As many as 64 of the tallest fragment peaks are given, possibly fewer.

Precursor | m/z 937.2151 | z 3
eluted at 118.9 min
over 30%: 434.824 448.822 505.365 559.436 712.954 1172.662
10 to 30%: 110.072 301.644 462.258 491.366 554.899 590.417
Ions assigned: b4++ = 448.822, b5++ = 505.365, b6++ = 554.899, a1+ = 559.436, b7++ = 590.417, y11+ = 1172.662
Peptide: [TMT6plex]-K[TMT6plex]PLVIVAEDVDGEALSTLVLNR
Probability correct: 0.60

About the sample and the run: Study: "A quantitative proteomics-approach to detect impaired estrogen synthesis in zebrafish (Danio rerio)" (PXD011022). The material is from Danio rerio. Tissue homogenized in urea/thiourea/CHAPS/TEAB; TCEP reduction, iodoacetamide alkylation, overnight trypsin digestion; TMT-6plex labelling and pooling; nanoLC gradient 5–95% acetonitrile, data-dependent acquisition on Q Exactive. Recorded for this sample: material: testis; time: 21 days exposure. The protein sample was treated with trypsin for digestion. The data come from Q Exactive.